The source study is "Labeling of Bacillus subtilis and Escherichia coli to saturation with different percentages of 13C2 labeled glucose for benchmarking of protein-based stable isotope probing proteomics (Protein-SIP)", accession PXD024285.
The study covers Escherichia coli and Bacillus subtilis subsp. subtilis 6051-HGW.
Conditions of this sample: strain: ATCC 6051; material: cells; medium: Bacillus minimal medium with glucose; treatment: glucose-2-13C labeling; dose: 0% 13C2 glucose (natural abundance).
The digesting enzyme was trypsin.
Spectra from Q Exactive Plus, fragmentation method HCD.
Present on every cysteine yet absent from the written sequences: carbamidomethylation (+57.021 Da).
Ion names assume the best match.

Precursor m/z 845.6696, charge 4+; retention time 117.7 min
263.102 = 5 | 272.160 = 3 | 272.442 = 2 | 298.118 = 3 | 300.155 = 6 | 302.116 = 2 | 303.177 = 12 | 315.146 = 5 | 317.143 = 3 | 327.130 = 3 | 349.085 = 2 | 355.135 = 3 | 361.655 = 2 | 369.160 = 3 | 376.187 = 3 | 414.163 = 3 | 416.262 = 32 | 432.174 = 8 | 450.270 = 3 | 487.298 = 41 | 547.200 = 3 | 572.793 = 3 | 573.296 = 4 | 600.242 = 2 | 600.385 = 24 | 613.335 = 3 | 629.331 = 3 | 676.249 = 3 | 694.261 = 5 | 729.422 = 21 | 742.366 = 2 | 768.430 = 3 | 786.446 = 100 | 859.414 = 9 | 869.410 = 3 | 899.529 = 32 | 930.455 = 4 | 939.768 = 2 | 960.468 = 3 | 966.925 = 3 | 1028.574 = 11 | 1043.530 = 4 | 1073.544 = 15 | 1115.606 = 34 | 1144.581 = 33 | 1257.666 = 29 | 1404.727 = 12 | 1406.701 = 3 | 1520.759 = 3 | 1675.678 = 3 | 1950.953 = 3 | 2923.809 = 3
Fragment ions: 786.45 -> y7, 487.30 -> y4, 1115.61 -> y10, 1144.58 -> b10, 416.26 -> y3, 899.53 -> y8, 1257.67 -> b11, 600.39 -> y5, 729.42 -> y6, 1073.54 -> b9, 303.18 -> y2, 1404.73 -> b12, 1028.57 -> y9, 859.41 -> b15-NH3++, 432.17 -> internal DSQT, 300.16 -> internal EIG, 315.15 -> internal WQ, 263.10 -> internal FD, 573.30 -> b10++ isotope, 572.79 -> b10++, 629.33 -> b11++, 450.27 -> y8++, 960.47 -> b8, 376.19 -> internal LFD, 272.16 -> b3, 613.34 -> y11-H2O++, 317.14 -> internal SQT, 768.43 -> y7-H2O, 302.12 -> internal DW
Putative IDs:
1. TLGFFEHQLALFDSQTDWQSEIGELALQR: 99%
Elemental formula: C153H227N39O48
Calculated monoisotopic mass: 3378.6521 Da
Mass error: -0.8 ppm
Protein: Putative RNase YutE (yutE, O32126)
Protein's organism: Bacillus subtilis
Order not fixed by the main ion series: T1-G3, F4-Q8, D13-Q19, Q28-R29